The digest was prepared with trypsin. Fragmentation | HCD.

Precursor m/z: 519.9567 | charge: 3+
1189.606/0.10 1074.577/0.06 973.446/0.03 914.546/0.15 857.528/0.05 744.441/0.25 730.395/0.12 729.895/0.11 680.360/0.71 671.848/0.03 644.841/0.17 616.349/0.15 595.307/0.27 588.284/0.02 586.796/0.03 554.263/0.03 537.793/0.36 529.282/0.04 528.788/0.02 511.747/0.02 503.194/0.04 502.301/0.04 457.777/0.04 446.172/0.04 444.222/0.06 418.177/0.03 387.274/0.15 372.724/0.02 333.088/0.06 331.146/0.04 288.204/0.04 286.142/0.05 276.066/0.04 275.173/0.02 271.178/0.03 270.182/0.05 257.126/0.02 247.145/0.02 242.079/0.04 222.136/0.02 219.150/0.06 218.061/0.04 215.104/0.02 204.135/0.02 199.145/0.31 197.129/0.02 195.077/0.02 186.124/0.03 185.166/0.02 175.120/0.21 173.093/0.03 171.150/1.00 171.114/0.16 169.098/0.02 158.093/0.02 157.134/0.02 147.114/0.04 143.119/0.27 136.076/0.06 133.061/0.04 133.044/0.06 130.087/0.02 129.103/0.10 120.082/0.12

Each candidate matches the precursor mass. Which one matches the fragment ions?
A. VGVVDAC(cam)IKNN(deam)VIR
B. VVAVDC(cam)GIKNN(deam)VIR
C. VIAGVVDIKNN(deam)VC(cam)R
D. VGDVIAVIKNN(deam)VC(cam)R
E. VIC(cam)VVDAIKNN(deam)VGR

It's B: VVAVDC(cam)GIKNN(deam)VIR.

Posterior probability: 98%
Peaks accounted for: 175.12: y(1), 288.20: y(2), 387.27: y(3), 502.30: y(4), 616.35: y(5), 744.44: y(6), 372.72: y(6)^2+, 857.53: y(7), 914.55: y(8), 457.78: y(8)^2+, 1074.58: y(9), 537.79: y(9)^2+, 1189.61: y(10), 595.31: y(10)^2+, 644.84: y(11)^2+, 680.36: y(12)^2+, 729.90: y(13)^2+, 199.15: b(2), 270.18: b(3), 158.09: y(1)-NH3, 271.18: y(2)-NH3, 529.28: y(9)-NH3^2+, 586.80: y(10)-NH3^2+, 671.85: y(12)-NH3^2+, 171.15: a(2), 143.12: int VA-CO, 171.11: int VA, 215.10: int VD, 218.06: int C(cam)G, 276.07: int DC(cam), 286.14: int AVD, 331.15: int C(cam)GI, 333.09: int DC(cam)G, 446.17: int AVDC(cam), 133.04: C(cam) immonium, 730.40: y(13)^2+ iso1